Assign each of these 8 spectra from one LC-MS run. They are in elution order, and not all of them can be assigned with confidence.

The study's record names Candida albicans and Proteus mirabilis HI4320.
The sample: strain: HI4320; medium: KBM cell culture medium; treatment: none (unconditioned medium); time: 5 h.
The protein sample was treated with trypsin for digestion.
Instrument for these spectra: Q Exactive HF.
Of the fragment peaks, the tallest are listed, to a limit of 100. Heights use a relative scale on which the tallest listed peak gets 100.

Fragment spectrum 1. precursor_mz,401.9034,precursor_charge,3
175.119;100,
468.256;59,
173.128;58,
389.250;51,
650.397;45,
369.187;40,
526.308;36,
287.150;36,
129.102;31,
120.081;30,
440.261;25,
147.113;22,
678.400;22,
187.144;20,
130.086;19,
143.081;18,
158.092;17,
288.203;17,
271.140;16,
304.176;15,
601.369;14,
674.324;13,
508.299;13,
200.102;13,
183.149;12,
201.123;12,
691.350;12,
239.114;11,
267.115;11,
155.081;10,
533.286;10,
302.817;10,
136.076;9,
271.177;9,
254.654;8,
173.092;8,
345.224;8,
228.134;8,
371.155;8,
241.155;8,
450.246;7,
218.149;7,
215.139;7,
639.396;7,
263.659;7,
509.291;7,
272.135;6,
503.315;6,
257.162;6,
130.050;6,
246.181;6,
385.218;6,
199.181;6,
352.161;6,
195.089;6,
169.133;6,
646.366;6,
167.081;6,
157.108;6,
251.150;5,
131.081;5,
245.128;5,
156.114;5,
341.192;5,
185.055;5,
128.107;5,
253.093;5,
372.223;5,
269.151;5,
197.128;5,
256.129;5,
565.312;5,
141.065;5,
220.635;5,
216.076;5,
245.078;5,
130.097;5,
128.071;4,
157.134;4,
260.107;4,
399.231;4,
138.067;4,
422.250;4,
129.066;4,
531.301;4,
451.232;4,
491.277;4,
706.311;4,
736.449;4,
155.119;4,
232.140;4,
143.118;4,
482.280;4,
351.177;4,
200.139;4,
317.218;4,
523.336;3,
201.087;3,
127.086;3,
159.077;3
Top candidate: (+26.02)-EGRVPLHTLR 0.70; none of these 0.30
Interpreted peaks: 128.071 (a1) | 157.108 (y1-H2O) | 158.092 (y1-NH3) | 175.119 (y1) | 254.654 (y4-H2O^2) | 263.659 (y4^2) | 271.177 (y2-NH3) | 288.203 (y2) | 341.192 (a3) | 351.177 (b3-H2O) | 352.161 (b3-NH3) | 369.187 (b3) | 372.223 (y3-NH3) | 389.250 (y3) | 440.261 (a4) | 450.246 (b4-H2O) | 451.232 (b4-NH3) | 468.256 (b4) | 508.299 (y4-H2O) | 526.308 (y4) | 565.312 (b5) | 639.396 (y5) | 650.397 (a6) | 678.400 (b6) | 736.449 (y6)

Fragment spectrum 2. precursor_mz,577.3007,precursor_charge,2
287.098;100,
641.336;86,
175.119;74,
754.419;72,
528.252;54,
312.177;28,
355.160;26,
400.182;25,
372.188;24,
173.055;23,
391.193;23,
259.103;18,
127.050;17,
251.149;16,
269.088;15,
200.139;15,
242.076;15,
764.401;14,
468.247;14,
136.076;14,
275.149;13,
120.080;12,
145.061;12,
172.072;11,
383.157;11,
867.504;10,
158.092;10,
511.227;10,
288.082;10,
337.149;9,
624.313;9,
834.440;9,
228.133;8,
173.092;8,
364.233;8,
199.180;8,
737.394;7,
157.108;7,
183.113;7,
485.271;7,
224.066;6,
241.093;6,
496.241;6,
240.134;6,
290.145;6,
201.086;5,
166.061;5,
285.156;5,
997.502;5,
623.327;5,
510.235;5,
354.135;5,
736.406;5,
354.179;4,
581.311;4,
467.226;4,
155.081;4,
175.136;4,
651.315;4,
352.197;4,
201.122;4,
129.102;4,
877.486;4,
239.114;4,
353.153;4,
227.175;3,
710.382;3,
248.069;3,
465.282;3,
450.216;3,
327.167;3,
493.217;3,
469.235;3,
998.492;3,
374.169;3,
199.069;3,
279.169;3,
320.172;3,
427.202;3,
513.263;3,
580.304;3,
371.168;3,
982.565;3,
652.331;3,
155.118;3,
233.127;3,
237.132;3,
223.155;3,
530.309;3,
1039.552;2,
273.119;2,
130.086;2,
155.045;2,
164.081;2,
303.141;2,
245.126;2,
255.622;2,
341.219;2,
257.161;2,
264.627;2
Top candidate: N(+0.98)GNIILHTDR 0.65; NGN(+0.98)IILHTDR 0.30
Same sequence; the site is what is uncertain.
Interpreted peaks (best match): 145.061 (a2) | 155.045 (b2-H2O) | 157.108 (y1-H2O) | 158.092 (y1-NH3) | 172.072 (internal GN) | 173.055 (b2) | 175.119 (y1) | 199.180 (internal II-CO) | 200.139 (internal NI-CO) | 223.155 (internal LH-CO) | 227.175 (internal II) | 228.133 (internal NI) | 239.114 (internal HT) | 251.149 (internal LH) | 259.103 (a3) | 269.088 (b3-H2O) | 273.119 (y2-NH3) | 285.156 (internal GNI) | 287.098 (b3) | 290.145 (y2) | 341.219 (internal NII) | 352.197 (internal LHT) | 364.233 (internal ILH) | 372.188 (a4) | 374.169 (y3-NH3) | 383.157 (b4-NH3) | 391.193 (y3) | 400.182 (b4) | 465.282 (internal ILHT) | 467.226 (internal LHTD) | 485.271 (a5) | 496.241 (b5-NH3) | 510.235 (y4-H2O) | 511.227 (y4-NH3) | 513.263 (b5) | 528.252 (y4) | 623.327 (y5-H2O) | 624.313 (y5-NH3) | 641.336 (y5) | 736.406 (y6-H2O) | 737.394 (y6-NH3) | 754.419 (y6) | 867.504 (y7)

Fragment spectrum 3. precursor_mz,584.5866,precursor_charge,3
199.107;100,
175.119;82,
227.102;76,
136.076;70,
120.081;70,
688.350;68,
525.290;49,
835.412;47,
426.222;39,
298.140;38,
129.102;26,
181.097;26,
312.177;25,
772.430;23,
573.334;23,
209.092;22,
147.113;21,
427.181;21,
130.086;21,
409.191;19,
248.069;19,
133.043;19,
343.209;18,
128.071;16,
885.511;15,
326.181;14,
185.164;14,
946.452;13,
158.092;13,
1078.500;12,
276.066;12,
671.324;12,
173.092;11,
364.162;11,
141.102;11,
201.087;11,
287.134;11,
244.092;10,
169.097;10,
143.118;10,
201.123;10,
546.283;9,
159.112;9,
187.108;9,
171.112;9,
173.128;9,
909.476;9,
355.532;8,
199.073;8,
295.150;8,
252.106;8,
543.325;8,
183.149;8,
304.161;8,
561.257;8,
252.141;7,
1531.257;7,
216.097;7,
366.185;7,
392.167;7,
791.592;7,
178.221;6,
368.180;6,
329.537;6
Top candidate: (+26.02)-EAAESC(+57.02)DQFYVNHR 0.90
Interpreted peaks: 120.081 (imm(F)) | 128.071 (a1) | 133.043 (imm(C(cam))) | 136.076 (imm(Y)) | 158.092 (y1-NH3) | 173.092 (internal AE-CO) | 175.119 (y1) | 199.107 (a2) | 201.087 (internal AE) | 209.092 (b2-H2O) | 216.097 (internal DQ-CO) | 227.102 (b2) | 244.092 (internal DQ) | 248.069 (internal SC(+57.02)) | 276.066 (internal C(+57.02)D) | 295.150 (y2-NH3) | 298.140 (b3) | 312.177 (y2) | 409.191 (y3-NH3) | 426.222 (y3) | 427.181 (b4) | 525.290 (y4) | 671.324 (y5-NH3) | 688.350 (y5) | 835.412 (y6) | 946.452 (y7-NH3) | 1078.500 (y8)

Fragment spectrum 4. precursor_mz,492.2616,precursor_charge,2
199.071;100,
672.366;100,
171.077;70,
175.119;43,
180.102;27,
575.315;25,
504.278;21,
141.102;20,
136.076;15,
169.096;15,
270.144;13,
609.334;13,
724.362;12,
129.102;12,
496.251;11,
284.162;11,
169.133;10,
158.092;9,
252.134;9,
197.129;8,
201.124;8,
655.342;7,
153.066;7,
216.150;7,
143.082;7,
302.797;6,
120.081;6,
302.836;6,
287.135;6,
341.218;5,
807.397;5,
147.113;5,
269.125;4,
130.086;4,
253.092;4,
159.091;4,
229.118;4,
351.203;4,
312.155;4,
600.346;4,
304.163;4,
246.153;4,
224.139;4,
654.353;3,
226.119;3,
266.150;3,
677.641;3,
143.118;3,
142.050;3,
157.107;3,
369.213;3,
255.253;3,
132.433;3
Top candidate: (+26.02)-DGIPATVER 0.85; none of these 0.15
Interpreted peaks: 141.102 (internal PA-CO) | 142.050 (b1) | 157.107 (y1-H2O) | 158.092 (y1-NH3) | 169.096 (internal PA) | 171.077 (a2) | 175.119 (y1) | 199.071 (b2) | 201.124 (internal TV) | 229.118 (internal VE) | 252.134 (internal PAT-H2O) | 270.144 (internal PAT) | 284.162 (a3) | 287.135 (y2-NH3) | 304.163 (y2) | 312.155 (b3) | 369.213 (internal PATV) | 504.278 (y4) | 575.315 (y5) | 654.353 (y6-H2O) | 655.342 (y6-NH3) | 672.366 (y6)

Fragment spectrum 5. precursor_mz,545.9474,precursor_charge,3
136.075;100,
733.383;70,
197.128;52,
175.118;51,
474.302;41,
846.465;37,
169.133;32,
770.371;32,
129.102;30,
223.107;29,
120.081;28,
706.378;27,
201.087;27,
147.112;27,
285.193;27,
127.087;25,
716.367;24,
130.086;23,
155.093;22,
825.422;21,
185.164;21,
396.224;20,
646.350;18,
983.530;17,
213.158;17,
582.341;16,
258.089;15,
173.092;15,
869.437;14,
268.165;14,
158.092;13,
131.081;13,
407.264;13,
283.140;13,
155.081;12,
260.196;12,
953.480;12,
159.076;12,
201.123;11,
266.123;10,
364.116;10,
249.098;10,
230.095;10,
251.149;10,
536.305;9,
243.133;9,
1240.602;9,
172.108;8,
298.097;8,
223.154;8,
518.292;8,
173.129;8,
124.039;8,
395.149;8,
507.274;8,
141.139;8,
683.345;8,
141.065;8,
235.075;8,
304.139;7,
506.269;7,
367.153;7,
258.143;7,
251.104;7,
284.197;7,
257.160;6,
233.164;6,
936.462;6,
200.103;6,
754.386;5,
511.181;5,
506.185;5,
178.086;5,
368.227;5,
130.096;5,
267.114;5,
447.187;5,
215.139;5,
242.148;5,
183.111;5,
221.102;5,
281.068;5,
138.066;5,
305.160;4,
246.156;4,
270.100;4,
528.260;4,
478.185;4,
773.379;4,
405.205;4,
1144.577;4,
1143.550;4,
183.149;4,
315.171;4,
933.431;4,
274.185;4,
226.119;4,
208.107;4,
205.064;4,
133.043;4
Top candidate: (+26.02)-LGAQPC(+57.02)HLSGDSLVR 0.90
Interpreted peaks: 133.043 (imm(C(cam))) | 158.092 (y1-NH3) | 169.133 (a2) | 175.118 (y1) | 197.128 (b2) | 257.160 (y2-NH3) | 258.143 (internal LSG) | 268.165 (b3) | 274.185 (y2) | 368.227 (a4) | 395.149 (internal PC(+57.02)H) | 396.224 (b4) | 474.302 (y4) | 646.350 (y6) | 733.383 (y7) | 846.465 (y8) | 983.530 (y9) | 1143.550 (y10) | 1240.602 (y11)

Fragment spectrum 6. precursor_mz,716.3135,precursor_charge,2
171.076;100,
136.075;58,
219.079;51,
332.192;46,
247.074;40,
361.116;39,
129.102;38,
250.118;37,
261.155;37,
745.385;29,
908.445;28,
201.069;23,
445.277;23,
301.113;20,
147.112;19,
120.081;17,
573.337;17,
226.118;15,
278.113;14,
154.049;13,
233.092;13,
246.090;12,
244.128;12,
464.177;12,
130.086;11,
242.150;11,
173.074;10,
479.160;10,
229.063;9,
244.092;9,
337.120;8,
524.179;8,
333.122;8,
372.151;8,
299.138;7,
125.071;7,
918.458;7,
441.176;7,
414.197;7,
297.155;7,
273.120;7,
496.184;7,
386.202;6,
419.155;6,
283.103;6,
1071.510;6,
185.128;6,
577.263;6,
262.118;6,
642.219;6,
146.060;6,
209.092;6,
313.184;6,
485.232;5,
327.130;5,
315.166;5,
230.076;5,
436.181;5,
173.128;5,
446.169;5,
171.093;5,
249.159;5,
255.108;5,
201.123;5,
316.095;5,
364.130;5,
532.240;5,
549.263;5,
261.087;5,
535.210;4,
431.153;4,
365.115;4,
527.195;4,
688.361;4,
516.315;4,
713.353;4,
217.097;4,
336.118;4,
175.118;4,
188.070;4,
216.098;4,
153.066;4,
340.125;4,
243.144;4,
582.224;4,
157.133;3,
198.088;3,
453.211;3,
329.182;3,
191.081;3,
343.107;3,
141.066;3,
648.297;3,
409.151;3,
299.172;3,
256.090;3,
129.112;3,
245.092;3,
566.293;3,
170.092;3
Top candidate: N(+0.98)MNYYGDGAIANK 0.65; NMN(+0.98)YYGDGAIANK 0.35
Same sequence; the site is what is uncertain.
Interpreted peaks (best match): 129.102 (y1-H2O) | 130.086 (y1-NH3) | 136.075 (imm(Y)) | 147.112 (y1) | 157.133 (internal AI-CO) | 185.128 (internal AI) | 219.079 (a2) | 229.063 (b2-H2O) | 230.076 (internal GDG) | 242.150 (internal GAI) | 243.144 (y2-H2O) | 244.092 (internal DGA) | 244.128 (y2-NH3) | 246.090 (internal MN) | 247.074 (b2) | 250.118 (internal NY-CO) | 261.155 (y2) | 278.113 (internal NY) | 299.172 (internal IAN) | 301.113 (internal GDGA) | 313.184 (internal GAIA) | 315.166 (y3-NH3) | 332.192 (y3) | 333.122 (a3) | 336.118 (internal YGD) | 343.107 (b3-H2O) | 361.116 (b3) | 409.151 (internal MNY) | 441.176 (internal NYY) | 445.277 (y4) | 496.184 (a4) | 516.315 (y5) | 524.179 (b4) | 573.337 (y6) | 688.361 (y7) | 745.385 (y8) | 908.445 (y9) | 1071.510 (y10)

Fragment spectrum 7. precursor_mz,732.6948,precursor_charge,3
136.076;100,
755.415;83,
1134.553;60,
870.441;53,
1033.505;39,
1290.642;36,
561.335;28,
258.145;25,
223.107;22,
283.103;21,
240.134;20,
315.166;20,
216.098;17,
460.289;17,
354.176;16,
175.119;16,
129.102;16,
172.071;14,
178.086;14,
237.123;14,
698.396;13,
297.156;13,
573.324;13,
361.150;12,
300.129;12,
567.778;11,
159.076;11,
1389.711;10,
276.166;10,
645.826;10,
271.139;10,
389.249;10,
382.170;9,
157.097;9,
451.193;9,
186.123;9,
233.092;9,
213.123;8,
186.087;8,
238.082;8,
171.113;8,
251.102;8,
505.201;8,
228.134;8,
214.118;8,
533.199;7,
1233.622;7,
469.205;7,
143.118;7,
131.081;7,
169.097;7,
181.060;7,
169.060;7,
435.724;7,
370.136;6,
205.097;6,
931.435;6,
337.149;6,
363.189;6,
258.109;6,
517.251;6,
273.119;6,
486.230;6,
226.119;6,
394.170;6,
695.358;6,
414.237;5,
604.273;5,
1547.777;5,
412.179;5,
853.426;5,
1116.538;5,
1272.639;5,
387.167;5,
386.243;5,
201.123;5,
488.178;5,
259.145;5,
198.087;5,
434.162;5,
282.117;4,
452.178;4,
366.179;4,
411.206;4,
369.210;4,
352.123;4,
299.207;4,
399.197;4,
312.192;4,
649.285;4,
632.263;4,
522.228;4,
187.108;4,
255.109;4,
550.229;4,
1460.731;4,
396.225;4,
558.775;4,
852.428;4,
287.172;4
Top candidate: no reliable match

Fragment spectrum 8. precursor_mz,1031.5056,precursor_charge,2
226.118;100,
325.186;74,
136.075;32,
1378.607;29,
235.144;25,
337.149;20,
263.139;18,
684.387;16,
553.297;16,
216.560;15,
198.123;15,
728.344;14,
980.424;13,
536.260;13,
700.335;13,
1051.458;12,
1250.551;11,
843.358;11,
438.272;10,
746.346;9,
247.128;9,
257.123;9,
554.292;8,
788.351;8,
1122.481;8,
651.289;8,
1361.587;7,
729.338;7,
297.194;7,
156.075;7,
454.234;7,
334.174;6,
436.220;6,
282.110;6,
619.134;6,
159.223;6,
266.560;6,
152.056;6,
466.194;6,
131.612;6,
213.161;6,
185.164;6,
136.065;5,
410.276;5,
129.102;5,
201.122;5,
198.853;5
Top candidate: VYAGAEHN(+0.98)HAAQQPQVLDI 0.95
Interpreted peaks: 136.075 (imm(Y)) | 235.144 (a2) | 247.128 (y2) | 263.139 (b2) | 325.186 (internal PQV) | 334.174 (b3) | 438.272 (internal PQVL) | 553.297 (internal PQVLD) | 684.387 (y6) | 700.335 (a7) | 728.344 (b7) | 729.338 (b14-H2O^2) | 843.358 (b8) | 980.424 (b9) | 1051.458 (b10) | 1122.481 (b11) | 1250.551 (b12) | 1361.587 (b13-NH3) | 1378.607 (b13)